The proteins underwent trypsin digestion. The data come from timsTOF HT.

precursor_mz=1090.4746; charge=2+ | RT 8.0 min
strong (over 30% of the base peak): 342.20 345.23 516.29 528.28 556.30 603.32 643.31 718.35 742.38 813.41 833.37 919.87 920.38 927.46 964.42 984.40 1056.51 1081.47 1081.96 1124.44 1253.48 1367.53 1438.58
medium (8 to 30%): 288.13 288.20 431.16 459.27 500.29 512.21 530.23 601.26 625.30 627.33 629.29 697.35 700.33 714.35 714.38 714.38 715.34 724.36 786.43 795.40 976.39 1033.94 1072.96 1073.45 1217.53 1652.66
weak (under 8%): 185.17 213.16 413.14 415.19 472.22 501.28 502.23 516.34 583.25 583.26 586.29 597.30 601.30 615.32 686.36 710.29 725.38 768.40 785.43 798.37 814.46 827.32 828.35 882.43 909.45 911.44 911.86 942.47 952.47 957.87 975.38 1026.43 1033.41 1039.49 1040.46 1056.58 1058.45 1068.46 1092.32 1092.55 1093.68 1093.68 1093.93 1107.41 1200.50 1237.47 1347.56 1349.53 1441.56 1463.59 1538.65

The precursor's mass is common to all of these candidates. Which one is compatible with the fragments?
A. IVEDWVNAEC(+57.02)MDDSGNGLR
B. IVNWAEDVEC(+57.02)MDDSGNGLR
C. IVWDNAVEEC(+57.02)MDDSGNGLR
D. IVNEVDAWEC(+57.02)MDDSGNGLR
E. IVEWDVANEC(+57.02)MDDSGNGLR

E. The b and y ions that match come to 21 for A, 16 for B, 16 for C, 16 for D and 25 for E.

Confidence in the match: 99%
Assignments: {"185.17": "a2", "213.16": "b2", "288.20": "y2", "342.20": "b3", "345.23": "y3", "413.14": "EWD-H2O internal", "431.16": "EWD internal", "459.27": "y4", "472.22": "WDVA internal", "500.29": "a4", "516.29": "y5", "528.28": "b4", "530.23": "VEWD internal", "586.29": "y6-NH3", "603.32": "y6", "625.30": "b5-H2O", "643.31": "b5", "700.33": "y7-H2O", "714.38": "a6", "718.35": "y7", "724.36": "b6-H2O", "742.38": "b6", "795.40": "b7-H2O", "813.41": "b7", "833.37": "y8", "909.45": "b8-H2O", "919.87": "y16^2", "920.38": "y16^2 isotope", "927.46": "b8", "964.42": "y9", "975.38": "y17-H2O^2", "984.40": "y17^2", "1033.94": "y18^2", "1039.49": "b9-NH3", "1056.51": "b9", "1081.47": "p-H2O^2", "1081.96": "p-NH3^2", "1107.41": "y10-NH3", "1124.44": "y10", "1253.48": "y11", "1347.56": "b11", "1349.53": "y12-H2O", "1367.53": "y12", "1438.58": "y13", "1652.66": "y15"}